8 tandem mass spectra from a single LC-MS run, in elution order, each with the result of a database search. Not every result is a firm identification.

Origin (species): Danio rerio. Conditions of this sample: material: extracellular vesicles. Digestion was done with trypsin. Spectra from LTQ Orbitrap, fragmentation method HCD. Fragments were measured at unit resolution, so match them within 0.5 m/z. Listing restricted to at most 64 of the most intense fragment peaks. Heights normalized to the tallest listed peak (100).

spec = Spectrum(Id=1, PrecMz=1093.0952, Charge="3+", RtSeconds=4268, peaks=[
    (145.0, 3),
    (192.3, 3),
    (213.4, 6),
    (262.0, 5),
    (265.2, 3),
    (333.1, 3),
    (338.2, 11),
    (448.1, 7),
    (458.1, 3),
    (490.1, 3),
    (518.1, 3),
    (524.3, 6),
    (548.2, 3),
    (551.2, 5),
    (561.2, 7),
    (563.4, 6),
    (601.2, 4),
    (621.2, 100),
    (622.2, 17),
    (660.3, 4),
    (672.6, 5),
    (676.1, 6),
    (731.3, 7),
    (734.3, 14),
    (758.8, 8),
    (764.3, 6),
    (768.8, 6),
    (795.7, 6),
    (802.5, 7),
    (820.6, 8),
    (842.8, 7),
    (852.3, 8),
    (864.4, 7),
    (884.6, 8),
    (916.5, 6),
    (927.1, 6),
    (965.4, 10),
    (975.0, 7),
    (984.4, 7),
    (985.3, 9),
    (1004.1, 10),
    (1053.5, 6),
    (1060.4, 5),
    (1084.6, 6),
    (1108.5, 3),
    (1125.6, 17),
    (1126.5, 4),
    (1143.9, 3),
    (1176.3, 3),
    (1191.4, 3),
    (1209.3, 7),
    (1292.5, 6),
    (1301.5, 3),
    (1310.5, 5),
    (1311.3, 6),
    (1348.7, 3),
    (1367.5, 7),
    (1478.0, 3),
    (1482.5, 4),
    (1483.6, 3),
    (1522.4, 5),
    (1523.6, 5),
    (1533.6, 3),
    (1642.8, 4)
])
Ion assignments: no assignments
Putative peptide: no peptide assigned

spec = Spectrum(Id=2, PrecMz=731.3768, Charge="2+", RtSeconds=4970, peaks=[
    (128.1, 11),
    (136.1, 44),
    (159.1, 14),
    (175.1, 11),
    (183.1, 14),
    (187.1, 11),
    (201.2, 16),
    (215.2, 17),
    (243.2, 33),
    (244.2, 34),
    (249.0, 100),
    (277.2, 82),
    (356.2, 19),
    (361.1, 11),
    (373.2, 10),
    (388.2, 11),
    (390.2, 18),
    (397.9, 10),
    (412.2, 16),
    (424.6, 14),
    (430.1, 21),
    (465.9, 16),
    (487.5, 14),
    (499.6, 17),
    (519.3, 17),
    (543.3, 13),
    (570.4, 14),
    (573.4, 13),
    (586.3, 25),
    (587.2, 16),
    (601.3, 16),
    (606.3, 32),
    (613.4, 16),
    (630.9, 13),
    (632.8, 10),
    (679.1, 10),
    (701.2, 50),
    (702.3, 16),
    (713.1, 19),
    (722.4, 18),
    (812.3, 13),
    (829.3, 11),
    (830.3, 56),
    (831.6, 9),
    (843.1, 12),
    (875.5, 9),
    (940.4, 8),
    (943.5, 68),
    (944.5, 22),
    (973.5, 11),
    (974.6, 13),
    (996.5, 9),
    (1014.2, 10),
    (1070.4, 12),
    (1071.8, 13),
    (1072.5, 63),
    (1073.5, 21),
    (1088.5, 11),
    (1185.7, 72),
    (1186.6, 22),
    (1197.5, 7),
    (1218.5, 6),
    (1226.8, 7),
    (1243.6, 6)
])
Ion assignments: 244.2 (y2 +PK); 373.2 (y3 +E); 430.1 (y4 +G); 586.3 (y6 +GV); 701.2 (y7 +N(deam)); 830.3 (y8 +E); 943.5 (y9 +I); 1072.5 (y10 +E); 1185.7 (y11 +L); 277.2 (b2 +YL); 390.2 (b3 +L); 519.3 (b4 +E); 1218.5 (b11); 356.2 (y3-NH3); 412.2 (y4-H2O); 812.3 (y8-H2O); 249.0 (a2); 722.4 (precursor-H2O²⁺); 702.3 (y7 iso1); 944.5 (y9 iso1); 1073.5 (y10 iso1); 1186.6 (y11 iso1)
Putative peptide: YLLEIEN(deam)GVGEPK (95%)
Backbone bonds with an ion: 9 of 12
Protein: Titin isoform X1 (ttn.2, A0AC58GHF7)

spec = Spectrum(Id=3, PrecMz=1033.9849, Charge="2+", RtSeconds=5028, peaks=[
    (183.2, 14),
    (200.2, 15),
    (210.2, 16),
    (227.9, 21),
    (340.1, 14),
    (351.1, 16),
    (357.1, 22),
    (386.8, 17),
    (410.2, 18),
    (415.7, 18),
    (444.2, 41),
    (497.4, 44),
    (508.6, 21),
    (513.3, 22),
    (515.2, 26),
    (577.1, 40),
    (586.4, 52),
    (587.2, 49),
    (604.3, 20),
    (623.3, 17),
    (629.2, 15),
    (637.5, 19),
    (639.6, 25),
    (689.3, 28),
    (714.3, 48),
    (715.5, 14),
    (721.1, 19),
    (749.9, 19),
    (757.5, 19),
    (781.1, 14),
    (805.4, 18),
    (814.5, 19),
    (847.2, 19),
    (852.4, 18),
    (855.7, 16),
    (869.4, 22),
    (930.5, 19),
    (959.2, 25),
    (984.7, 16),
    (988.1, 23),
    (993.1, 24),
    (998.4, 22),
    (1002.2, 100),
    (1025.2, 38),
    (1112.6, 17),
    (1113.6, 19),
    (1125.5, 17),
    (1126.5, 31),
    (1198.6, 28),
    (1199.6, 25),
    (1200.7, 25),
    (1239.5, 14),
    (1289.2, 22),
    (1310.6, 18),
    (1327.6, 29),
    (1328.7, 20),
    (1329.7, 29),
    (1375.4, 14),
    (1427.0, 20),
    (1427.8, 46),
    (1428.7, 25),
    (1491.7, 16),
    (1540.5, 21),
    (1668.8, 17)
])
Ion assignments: 351.1 (y3 +M(ox)GK); 577.1 (y5 +PE); 869.4 (y7 +YE); 998.4 (y8 +E); 1126.5 (y9 +K); 1239.5 (y10 +L); 1310.6 (y11 +A); 357.1 (b3 +(ac)-NAE); 444.2 (b4 +S); 515.2 (b5 +A); 757.5 (b7 +IE); 1198.6 (b11); 689.3 (y6-NH3); 852.4 (y7-NH3); 210.2 (b2-H2O); 340.1 (b3-NH3); 200.2 (a2); 1025.2 (precursor-H2O²⁺); 1199.6 (b11 iso1)
Putative peptide: (ac)-NAESAIEALKEYEPEM(ox)GK (85%)
Backbone bonds with an ion: 10 of 17

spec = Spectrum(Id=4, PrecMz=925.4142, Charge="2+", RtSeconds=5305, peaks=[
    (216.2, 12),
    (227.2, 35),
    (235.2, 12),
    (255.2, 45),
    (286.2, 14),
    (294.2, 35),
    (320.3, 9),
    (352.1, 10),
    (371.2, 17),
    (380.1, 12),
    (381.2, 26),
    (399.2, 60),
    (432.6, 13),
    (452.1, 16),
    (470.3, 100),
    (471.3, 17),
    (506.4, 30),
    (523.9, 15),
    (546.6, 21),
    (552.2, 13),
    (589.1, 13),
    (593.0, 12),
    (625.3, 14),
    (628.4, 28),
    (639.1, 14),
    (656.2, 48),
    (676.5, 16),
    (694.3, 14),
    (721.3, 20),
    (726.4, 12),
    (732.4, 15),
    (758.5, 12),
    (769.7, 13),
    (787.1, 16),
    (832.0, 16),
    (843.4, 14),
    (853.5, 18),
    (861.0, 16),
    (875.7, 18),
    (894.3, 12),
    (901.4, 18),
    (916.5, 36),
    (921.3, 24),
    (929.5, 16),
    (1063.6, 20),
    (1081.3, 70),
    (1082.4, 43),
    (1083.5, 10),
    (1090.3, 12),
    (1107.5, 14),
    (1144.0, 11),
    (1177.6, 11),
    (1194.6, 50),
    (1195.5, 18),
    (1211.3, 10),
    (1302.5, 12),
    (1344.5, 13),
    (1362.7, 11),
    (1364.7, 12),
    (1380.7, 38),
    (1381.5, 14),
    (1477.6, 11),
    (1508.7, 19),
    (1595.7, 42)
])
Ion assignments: 294.2 (y2 +FK); 506.4 (y4 +PD); 758.5 (y6 +DH); 921.3 (y7 +Y); 1081.3 (y8 +C(cam)); 1194.6 (y9 +I); 1380.7 (y10 +W); 726.4 (y11²⁺ +A); 1508.7 (y12 +G); 1595.7 (y13 +S); 255.2 (b2 +(+26)-VE); 399.2 (b4 +SG); 470.3 (b5 +A); 656.2 (b6 +W); 929.5 (b8 +IC(cam)); 1344.5 (b11 +YDH); 625.3 (y5-H2O); 1177.6 (y9-NH3); 1362.7 (y10-H2O); 381.2 (b4-H2O); 227.2 (a2); 371.2 (a4); 628.4 (a6); 916.5 (precursor-H2O²⁺); 471.3 (b5 iso1); 1082.4 (y8 iso1); 1195.5 (y9 iso1); 1381.5 (y10 iso1)
Putative peptide: (+26)-VESGAWIC(cam)YDHPDFK (80%)

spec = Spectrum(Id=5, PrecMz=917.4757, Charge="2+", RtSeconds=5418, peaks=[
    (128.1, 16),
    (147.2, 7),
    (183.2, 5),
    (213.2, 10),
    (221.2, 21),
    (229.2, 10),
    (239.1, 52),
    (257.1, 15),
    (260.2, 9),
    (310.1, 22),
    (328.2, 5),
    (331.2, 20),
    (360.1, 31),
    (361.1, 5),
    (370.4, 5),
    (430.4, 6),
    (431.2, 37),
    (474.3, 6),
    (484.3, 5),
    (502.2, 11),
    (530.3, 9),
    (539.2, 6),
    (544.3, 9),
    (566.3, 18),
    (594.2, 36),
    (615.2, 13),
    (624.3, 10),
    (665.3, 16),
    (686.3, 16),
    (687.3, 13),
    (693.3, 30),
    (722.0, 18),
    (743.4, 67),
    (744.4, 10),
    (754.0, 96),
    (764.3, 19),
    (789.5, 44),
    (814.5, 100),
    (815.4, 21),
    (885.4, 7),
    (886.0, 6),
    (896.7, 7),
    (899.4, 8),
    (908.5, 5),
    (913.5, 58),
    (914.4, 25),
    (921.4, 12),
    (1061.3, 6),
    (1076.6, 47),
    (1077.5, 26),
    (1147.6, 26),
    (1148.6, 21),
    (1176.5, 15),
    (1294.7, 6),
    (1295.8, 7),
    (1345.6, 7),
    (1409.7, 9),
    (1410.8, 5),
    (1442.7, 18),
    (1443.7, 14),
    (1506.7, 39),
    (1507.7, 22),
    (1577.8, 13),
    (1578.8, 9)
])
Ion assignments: 147.2 (y1 +K); 260.2 (y2 +I); 331.2 (y3 +A); 430.4 (y4 +V); 544.3 (y5 +N); 686.3 (y7 +AA); 743.4 (y8 +G); 814.5 (y9 +A); 913.5 (y10 +V); 1076.6 (y11 +Y); 1147.6 (y12 +A); 1294.7 (y13 +M(ox)); 1409.7 (y14 +D); 1506.7 (y15 +P); 754.0 (y15²⁺); 1577.8 (y16 +A); 789.5 (y16²⁺); 257.1 (b2 +(ac)-IT); 328.2 (b3 +A); 687.3 (b6 +PDM(ox)); 921.4 (b8 +AY); 239.1 (b2-H2O); 310.1 (b3-H2O); 128.1 (a1); 229.2 (a2); 908.5 (precursor-H2O²⁺); 744.4 (y8 iso1); 815.4 (y9 iso1); 914.4 (y10 iso1); 1077.5 (y11 iso1); 1148.6 (y12 iso1); 1410.8 (y14 iso1); 1507.7 (y15 iso1); 1578.8 (y16 iso1)
Putative peptide: (ac)-ITAPDM(ox)AYVAGAANVAIK (70%)

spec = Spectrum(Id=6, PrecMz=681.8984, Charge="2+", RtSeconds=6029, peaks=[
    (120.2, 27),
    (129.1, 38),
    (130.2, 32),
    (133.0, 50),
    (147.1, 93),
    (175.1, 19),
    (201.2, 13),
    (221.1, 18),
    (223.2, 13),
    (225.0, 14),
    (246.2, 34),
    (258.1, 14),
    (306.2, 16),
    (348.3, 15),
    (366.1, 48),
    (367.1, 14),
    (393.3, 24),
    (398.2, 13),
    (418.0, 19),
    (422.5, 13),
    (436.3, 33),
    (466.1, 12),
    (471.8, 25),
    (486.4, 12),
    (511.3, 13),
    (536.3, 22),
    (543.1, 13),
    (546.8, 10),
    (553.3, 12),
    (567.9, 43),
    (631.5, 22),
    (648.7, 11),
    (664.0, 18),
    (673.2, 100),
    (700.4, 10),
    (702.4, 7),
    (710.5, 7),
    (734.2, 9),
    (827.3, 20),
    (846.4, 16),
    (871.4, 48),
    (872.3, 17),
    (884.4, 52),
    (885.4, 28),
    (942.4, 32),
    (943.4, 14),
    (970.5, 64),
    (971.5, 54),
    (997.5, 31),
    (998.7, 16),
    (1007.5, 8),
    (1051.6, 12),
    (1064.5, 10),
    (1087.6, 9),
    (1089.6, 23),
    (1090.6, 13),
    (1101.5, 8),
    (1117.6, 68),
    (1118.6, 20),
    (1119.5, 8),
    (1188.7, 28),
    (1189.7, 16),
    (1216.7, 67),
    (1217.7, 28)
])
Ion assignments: no assignments
Putative peptide: not identified

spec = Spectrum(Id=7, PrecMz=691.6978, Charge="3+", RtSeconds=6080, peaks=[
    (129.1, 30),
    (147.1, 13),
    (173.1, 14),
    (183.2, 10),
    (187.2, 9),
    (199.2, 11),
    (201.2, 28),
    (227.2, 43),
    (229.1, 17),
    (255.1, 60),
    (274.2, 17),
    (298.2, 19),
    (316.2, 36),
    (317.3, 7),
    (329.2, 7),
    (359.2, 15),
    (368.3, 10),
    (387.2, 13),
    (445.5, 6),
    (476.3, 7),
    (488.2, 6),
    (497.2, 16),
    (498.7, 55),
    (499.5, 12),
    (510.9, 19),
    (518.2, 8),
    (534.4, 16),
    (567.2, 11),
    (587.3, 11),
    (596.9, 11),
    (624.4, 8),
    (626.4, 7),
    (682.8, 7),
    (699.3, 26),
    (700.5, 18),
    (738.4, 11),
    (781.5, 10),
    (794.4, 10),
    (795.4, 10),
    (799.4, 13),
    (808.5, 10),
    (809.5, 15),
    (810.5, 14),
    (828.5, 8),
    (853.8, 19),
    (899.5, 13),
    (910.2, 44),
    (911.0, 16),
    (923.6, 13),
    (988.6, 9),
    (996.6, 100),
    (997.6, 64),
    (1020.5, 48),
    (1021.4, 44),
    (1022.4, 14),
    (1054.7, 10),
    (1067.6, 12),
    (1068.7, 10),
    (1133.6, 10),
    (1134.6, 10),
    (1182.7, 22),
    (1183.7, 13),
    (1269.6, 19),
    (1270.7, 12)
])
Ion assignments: 147.1 (y1 +K); 794.4 (y7); 1020.5 (y9 +PE); 510.9 (y9²⁺); 1133.6 (y10 +L); 853.8 (y15²⁺); 910.2 (y16²⁺ +L); 255.1 (b2 +(+26)-VE); 368.3 (b3 +L); 497.2 (b4 +E); 699.3 (b6 +SD); 129.1 (y1-H2O); 518.2 (b9-H2O²⁺); 227.2 (a2); 923.6 (y8 or b8-NH3)
Putative peptide: (+26)-VELESDIKLPEMTSSIQK (85%)
Backbone bonds with an ion: 8 of 17
Protein: Apolipoprotein Bb, tandem duplicate 1 isoform X1 (apobb.1, A0A8M2B7H0)

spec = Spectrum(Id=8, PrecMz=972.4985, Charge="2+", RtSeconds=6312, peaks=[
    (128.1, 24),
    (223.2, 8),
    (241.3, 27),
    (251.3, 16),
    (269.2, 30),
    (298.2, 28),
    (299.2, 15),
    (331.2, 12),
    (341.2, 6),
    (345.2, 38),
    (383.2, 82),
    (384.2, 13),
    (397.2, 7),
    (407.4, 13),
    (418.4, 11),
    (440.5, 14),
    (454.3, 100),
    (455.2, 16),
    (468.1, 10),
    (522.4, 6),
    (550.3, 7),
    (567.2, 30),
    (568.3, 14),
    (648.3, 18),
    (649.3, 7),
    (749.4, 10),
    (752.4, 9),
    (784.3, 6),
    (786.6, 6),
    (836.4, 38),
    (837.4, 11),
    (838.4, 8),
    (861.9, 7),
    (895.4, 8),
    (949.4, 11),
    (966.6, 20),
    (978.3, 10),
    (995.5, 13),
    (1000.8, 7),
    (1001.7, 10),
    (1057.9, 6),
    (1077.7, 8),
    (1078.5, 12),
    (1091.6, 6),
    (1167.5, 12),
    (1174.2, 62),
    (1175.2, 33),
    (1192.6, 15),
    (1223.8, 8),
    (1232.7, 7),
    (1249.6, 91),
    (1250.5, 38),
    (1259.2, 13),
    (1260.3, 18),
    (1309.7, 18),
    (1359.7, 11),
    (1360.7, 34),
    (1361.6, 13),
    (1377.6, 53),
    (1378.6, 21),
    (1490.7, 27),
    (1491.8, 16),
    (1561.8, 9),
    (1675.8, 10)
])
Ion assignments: 345.2 (y3 +PTK); 648.3 (y6 +STD); 749.4 (y7 +T); 836.4 (y8 +S); 949.4 (y9 +I); 1078.5 (y10 +E); 1192.6 (y11 +N); 1249.6 (y12 +G); 1377.6 (y13 +Q); 1490.7 (y14 +L); 1561.8 (y15 +A); 1675.8 (y16 +N); 895.4 (y17²⁺ +L); 269.2 (b2 +(ac)-IL); 383.2 (b3 +N); 454.3 (b4 +A); 567.2 (b5 +L); 752.4 (b7 +QG); 995.5 (b9 +NE); 1232.7 (y12-NH3); 251.3 (b2-H2O); 550.3 (b5-NH3); 1091.6 (b10-NH3); 128.1 (a1); 241.3 (a2); 384.2 (b3 iso1); 455.2 (b4 iso1); 568.3 (b5 iso1); 649.3 (y6 iso1); 837.4 (y8 iso1); 1250.5 (y12 iso1); 1378.6 (y13 iso1); 1491.8 (y14 iso1)
Putative peptide: (ac)-ILNALQGNEISTSTDPTK (75%)